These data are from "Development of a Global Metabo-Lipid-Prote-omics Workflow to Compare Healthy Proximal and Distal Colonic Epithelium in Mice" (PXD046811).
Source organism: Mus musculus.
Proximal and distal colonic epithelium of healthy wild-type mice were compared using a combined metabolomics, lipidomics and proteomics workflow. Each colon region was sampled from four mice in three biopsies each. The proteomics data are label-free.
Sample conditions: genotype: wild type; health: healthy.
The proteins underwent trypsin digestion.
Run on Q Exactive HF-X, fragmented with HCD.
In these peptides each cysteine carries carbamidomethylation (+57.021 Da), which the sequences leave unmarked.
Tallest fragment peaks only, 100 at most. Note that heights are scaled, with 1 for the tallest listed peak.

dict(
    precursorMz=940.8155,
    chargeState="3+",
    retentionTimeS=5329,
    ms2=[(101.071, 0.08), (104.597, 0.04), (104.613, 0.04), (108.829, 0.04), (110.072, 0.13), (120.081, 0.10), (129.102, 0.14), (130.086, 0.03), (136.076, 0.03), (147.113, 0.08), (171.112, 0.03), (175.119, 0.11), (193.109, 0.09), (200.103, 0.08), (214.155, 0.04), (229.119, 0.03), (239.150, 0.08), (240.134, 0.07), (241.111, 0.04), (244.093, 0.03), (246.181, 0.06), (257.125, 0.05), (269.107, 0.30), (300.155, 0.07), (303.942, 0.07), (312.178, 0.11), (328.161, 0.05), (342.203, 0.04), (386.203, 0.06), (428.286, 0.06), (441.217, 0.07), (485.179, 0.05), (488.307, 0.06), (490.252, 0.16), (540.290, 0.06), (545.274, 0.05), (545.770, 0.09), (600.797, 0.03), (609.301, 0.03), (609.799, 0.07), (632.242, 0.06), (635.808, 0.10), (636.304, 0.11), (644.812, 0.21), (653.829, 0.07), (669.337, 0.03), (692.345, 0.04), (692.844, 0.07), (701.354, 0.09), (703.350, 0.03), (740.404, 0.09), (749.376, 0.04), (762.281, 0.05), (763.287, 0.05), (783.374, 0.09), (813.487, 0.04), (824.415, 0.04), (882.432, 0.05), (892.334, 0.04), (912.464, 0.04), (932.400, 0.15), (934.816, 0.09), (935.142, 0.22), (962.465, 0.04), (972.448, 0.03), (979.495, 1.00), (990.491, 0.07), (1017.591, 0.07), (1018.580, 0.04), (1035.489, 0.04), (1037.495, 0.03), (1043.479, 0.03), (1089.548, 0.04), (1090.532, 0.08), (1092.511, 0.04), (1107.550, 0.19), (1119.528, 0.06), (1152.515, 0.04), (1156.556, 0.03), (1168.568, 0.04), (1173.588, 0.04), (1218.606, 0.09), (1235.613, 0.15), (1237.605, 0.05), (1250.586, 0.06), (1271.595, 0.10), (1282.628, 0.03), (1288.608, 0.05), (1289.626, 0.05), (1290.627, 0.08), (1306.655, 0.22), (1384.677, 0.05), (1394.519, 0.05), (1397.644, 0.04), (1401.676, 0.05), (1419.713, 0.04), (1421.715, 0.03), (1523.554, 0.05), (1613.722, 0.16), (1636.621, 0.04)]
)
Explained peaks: a1 (101.071), imm(H) (110.072), imm(F) (120.081), y1 (175.119), internal AQ (200.103), internal EV (229.119), b2-H2O (239.150), b2-NH3 (240.134), internal NE (244.093), internal QQ (257.125), b5²⁺ (300.155), y2 (312.178), internal AQQ (328.161), internal IDL (342.203), b3 (386.203), y3 (441.217), y8²⁺ (490.252), y4 (540.290), y9-H2O²⁺ (545.274), y9-NH3²⁺ (545.770), y10-H2O²⁺ (609.301), y10-NH3²⁺ (609.799), b11-H2O²⁺ (635.808), b11-NH3²⁺ (636.304), b11²⁺ (644.812), y11²⁺ (653.829), y5 (669.337), b12-H2O²⁺ (692.345), b12-NH3²⁺ (692.844), b12²⁺ (701.354), b13-NH3²⁺ (749.376), y6 (783.374), y14²⁺ (824.415), y7 (882.432), b16-H2O²⁺ (912.464), precursor-H2O³⁺ (934.816), precursor-NH3³⁺ (935.142), y8-NH3 (962.465), b8-NH3 (972.448), y8 (979.495), b9-NH3 (1043.479), y9-H2O (1089.548), y9-NH3 (1090.532), y9 (1107.550), b10-NH3 (1156.556), y20²⁺ (1168.568), b10 (1173.588), y10-NH3 (1218.606), y10 (1235.613), b11-NH3 (1271.595), y22²⁺ (1282.628), b11 (1288.608), y11-NH3 (1289.626), y11-NH3 isotope (1290.627), y11 (1306.655), b12-NH3 (1384.677), b12 (1401.676), y12 (1419.713)
Rank 1: QKEVNENFAIDLIAQQPVNEVEHR, 99%
Mods: none; Chemical formula: C122H194N36O41; Error: +1.6 ppm; Intensity explained: 67%; Bond coverage: 18 of 23; Organism: Mus musculus
Probably co-isolated: HMSEFMECNLDELVK (2+), giving y1 (147.113), y2 (246.181), b2 (269.107), b4 (485.179), y4 (488.307), b6 (763.287), b7 (892.334), y8 (990.491), y9 (1119.528), b11 (1394.519), y11 (1397.644), b12 (1523.554), y13 (1613.722)